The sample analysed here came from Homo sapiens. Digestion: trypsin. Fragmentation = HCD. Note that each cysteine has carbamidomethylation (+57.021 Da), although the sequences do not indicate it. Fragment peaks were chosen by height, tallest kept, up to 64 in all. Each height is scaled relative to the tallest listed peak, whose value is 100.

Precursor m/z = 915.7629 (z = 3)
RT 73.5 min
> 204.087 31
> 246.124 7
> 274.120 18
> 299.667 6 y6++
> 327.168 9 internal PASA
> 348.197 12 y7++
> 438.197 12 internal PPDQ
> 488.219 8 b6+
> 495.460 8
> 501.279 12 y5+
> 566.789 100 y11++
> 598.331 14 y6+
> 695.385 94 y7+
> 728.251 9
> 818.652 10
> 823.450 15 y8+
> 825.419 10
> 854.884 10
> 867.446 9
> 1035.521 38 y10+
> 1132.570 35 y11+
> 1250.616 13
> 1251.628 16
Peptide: GSASQGPLTEPWAEDSPPDQPPPASAR
Confidence: 90%
PTMs: none; Elemental formula: C118H177N33O43; Error: -0.3 ppm; Protein's organism: Homo sapiens; Measured neutral mass: 2744.267 Da